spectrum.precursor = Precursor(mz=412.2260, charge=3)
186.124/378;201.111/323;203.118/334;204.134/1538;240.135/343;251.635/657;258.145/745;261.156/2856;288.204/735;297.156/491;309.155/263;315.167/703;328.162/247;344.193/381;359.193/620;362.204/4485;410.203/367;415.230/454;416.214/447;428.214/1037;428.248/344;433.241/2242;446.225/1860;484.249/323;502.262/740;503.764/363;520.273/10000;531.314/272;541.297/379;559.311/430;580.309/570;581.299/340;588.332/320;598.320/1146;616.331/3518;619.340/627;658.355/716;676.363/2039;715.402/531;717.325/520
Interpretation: KETSIGVSATGGK (secure)
Modifications: none
Theoretical neutral mass: 1233.6565 Da
Matched intensity: 88%
Backbone bonds with an ion: 10 of 12
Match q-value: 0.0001
Protein: DNA-directed RNA polymerase I subunit RPA14 (RPA14, P50106)
Residues: 118-130
Precursor neutral mass: 1233.656 Da
Order not fixed by the main ion series: K1-E2, G12-K13
Peaks accounted for:
186.12	y2-H2O
204.13	y2
240.14	b2-H2O
251.64	y6-H2O^2
258.15	b2
261.16	y3
315.17	internal GVSA
344.19	y4-H2O
359.19	b3
362.20	y4
415.23	y5-H2O
416.21	y5-NH3
428.21	b4-H2O
433.24	y5
446.23	b4
502.26	y6-H2O
520.27	y6
531.31	a5
541.30	b5-H2O
559.31	b5
588.33	a6
598.32	b6-H2O
616.33	b6
619.34	y7
658.36	y8-H2O
676.36	y8
715.40	b7

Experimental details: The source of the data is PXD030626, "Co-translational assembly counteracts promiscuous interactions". Sampled organism(s): Saccharomyces cerevisiae. Conditions of this sample: material: affinity pull-down eluate. The sample was digested using trypsin. The instrument used was Orbitrap Fusion Lumos. Fragment m/z values are singly charged equivalents where a charge could be assigned, and as recorded otherwise.